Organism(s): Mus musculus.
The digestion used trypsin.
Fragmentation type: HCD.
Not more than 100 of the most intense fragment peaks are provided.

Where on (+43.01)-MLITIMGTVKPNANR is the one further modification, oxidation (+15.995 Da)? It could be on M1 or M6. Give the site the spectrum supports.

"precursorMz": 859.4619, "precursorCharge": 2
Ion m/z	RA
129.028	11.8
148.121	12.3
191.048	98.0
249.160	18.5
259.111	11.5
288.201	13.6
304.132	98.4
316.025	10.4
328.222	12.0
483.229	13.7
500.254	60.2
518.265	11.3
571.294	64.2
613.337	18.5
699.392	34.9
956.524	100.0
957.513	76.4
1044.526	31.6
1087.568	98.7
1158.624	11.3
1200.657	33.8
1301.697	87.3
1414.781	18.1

The signal assigned to b1+ at 191.048, b2+ at 304.132 and y10+ at 1087.568 is compatible with M1 and not with M6. The site turns out to be M1: (+43.01)-M(+15.99)LITIMGTVKPNANR.

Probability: 0.90
What each peak is: {"191.048": "b1+", "304.132": "b2+", "328.222": "int(LIT)", "500.254": "b4-H2O+", "518.265": "b4+", "571.294": "y5+", "613.337": "b5-H2O+", "699.392": "y6+", "956.524": "y9+", "1087.568": "y10+", "1200.657": "y11+", "1301.697": "y12+", "1414.781": "y13+"}